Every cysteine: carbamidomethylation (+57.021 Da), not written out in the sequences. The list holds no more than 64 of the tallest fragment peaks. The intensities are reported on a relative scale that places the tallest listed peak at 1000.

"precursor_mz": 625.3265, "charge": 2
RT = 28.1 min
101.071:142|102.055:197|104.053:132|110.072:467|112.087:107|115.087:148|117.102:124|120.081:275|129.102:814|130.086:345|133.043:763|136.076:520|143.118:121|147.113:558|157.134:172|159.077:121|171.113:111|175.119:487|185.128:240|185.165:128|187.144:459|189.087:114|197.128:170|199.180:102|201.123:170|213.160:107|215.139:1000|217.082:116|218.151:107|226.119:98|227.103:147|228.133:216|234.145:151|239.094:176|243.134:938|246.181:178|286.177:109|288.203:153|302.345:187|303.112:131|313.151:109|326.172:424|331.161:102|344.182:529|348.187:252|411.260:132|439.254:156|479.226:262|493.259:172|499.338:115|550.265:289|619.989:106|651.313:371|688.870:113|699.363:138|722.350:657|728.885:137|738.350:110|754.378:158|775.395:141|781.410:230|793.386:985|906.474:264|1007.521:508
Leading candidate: LETLAATAMNSK, 99%
Modified residues: none
Chemical formula: C52H92N14O19S
Calculated mass: 1248.6384 Da
Mass error: +0.0 ppm
Bond coverage: 10 of 11
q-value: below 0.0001
Species: Giardia duodenalis
Stretches of unproven order: L1-E2
Fragment matches:
102.055 → immonium E
104.053 → immonium M
129.102 → y1-H2O
130.086 → y1-NH3
147.113 → y1
157.134 → internal-LA-CO
185.128 → internal-LA
215.139 → a2
234.145 → y2
243.134 → b2
286.177 → internal-TLA
326.172 → b3-H2O
331.161 → y3-NH3
344.182 → b3
348.187 → y3
439.254 → b4-H2O
479.226 → y4
550.265 → y5
651.313 → y6
722.350 → y7
793.386 → y8
906.474 → y9
1007.521 → y10

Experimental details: Derived from Giardia duodenalis assemblage B. Conditions of this sample: strain: WBC6; material: trophozoites; genotype: wild type (untransfected); medium: modified TYI-S-33. The proteins underwent trypsin digestion. Measured on Q Exactive HF (HCD).